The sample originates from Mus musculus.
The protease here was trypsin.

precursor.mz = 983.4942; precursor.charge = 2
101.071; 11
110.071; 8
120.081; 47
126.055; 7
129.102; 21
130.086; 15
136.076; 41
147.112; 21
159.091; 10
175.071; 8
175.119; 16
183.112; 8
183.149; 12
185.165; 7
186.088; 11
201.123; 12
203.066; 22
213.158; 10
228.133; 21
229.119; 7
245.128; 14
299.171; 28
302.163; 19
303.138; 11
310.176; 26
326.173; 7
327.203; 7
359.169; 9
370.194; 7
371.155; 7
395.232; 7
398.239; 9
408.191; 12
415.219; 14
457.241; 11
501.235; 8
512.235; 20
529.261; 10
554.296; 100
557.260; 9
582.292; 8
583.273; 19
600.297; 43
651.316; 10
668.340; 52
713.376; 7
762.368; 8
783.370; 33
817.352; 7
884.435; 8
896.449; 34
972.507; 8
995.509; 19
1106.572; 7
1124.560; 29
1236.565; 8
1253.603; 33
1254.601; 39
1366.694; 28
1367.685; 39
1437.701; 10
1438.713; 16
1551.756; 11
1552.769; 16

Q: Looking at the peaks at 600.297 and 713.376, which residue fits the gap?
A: The match is leucine or isoleucine (L/I): gap 113.079, residue mass 113.084.

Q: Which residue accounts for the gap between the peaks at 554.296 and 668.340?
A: Delta = 114.044; match: asparagine (N) (residue mass 114.043).

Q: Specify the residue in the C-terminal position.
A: Lysine, i.e. K.

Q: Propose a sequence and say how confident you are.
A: SDVLNALEEVIDNPFYK
Certainty: confident
Could also be: none in contention

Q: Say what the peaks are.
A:
| m/z | ion |
|---|---|
| 120.081 | imm(F) |
| 129.102 | y1-H2O |
| 130.086 | y1-NH3 |
| 136.076 | imm(Y) |
| 147.112 | y1 |
| 175.071 | a2 |
| 185.165 | int(VL-CO) |
| 186.088 | int(NA) |
| 201.123 | int(EV-CO) |
| 203.066 | b2 |
| 213.158 | int(VL) |
| 228.133 | int(LN) |
| 229.119 | int(EV) |
| 245.128 | int(PF) |
| 299.171 | int(LNA) |
| 310.176 | y2 |
| 327.203 | int(VLN) |
| 359.169 | int(NPF) |
| 398.239 | int(VLNA) |
| 408.191 | int(PFY) |
| 415.219 | b4 |
| 457.241 | y3 |
| 512.235 | b5-NH3 |
| 529.261 | b5 |
| 554.296 | y4 |
| 582.292 | b6-H2O |
| 583.273 | b6-NH3 |
| 600.297 | b6 |
| 651.316 | y5-NH3 |
| 668.340 | y5 |
| 713.376 | b7 |
| 783.370 | y6 |
| 896.449 | y7 |
| 995.509 | y8 |
| 1124.560 | y9 |
| 1236.565 | y10-NH3 |
| 1253.603 | y10 |
| 1254.601 | y10 iso1 |
| 1366.694 | y11 |
| 1551.756 | y13 |
| 1552.769 | y13 iso1 |